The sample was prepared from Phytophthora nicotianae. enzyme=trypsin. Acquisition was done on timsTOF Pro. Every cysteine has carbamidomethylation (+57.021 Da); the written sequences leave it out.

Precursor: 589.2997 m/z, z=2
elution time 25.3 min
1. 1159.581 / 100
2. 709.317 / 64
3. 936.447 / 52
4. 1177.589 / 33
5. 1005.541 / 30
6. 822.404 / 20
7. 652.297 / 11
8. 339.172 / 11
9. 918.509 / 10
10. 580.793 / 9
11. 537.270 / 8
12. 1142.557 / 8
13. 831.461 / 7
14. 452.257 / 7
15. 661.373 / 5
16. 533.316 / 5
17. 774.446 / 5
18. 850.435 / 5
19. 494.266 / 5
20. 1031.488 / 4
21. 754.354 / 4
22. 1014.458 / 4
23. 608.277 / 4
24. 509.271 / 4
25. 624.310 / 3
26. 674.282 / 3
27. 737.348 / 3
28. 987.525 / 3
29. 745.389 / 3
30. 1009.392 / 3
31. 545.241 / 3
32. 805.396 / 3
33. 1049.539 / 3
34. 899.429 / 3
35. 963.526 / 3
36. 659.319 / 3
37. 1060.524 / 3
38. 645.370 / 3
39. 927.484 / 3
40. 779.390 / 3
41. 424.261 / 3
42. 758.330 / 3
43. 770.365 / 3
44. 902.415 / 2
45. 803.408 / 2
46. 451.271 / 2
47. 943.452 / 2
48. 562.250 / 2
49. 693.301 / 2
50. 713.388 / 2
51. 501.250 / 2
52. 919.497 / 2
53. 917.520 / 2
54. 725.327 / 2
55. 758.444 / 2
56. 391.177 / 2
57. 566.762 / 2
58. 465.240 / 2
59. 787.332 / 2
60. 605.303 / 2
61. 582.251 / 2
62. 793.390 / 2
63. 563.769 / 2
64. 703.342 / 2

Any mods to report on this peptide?
No, there is none to report.

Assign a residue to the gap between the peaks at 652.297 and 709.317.
A gap of 57.020 fits glycine (G), residue mass 57.021.

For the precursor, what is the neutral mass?
It is 1176.585 Da, since (m/z − 1.00728) × 2 gives that value.

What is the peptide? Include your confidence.
QLNLGDFENK
Chance of being right: 99%

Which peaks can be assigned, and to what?
y4: 537.270
y5: 652.297
y6: 709.317
y7: 822.404
y8: 936.447
y9: 1049.539
b9: 1031.488
b3-NH3: 339.172
b4-H2O: 451.271
b4-NH3: 452.257
b5-NH3: 509.271
b8-H2O: 899.429
b9-NH3: 1014.458
prec: 1177.589